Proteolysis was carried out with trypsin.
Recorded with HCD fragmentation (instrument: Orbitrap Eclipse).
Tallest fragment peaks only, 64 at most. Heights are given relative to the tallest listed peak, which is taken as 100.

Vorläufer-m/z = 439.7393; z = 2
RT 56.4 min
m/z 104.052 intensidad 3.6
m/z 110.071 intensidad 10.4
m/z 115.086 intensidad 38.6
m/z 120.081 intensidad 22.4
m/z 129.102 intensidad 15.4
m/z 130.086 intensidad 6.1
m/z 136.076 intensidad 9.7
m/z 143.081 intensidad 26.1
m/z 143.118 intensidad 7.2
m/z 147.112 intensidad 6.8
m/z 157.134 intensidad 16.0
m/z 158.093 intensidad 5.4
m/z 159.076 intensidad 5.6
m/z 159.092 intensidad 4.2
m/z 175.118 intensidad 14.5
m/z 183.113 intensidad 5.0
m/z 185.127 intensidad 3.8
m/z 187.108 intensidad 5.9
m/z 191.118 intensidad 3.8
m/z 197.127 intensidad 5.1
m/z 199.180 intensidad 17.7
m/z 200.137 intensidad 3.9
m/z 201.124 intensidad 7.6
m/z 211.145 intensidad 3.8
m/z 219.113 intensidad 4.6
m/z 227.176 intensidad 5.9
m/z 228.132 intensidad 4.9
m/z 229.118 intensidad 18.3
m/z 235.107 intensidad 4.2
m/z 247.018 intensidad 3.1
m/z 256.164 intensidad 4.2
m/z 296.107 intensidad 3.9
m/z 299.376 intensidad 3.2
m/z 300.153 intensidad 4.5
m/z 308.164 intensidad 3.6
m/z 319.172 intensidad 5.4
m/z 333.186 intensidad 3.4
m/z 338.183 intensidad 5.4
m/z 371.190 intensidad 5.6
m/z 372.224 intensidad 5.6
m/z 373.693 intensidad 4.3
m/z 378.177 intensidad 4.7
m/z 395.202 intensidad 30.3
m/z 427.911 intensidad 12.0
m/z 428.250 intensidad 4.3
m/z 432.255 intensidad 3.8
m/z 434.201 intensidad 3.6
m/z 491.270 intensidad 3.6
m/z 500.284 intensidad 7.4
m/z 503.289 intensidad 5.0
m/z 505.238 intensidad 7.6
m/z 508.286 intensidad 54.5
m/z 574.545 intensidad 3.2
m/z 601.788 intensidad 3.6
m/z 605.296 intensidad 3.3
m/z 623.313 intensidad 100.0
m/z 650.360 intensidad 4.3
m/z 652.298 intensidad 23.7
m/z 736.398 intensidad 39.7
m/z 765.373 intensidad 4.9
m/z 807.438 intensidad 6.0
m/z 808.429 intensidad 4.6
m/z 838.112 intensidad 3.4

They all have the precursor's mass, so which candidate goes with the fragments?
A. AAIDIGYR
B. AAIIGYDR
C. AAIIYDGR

A
Matches (b and y ions) = 10 for A, 6 for B and 6 for C.

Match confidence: almost certain
Peak identities: 115.086 (a2); 136.076 (immonium Y); 143.081 (b2); 157.134 (int. AI-CO); 158.093 (y1-NH3); 175.118 (y1); 185.127 (int. AI); 201.124 (int. ID-CO); 229.118 (int. ID); 256.164 (b3); 300.153 (int. AID); 338.183 (y2); 371.190 (b4); 378.177 (y3-NH3); 395.202 (y3); 508.286 (y4); 605.296 (y5-H2O); 623.313 (y5); 736.398 (y6); 807.438 (y7)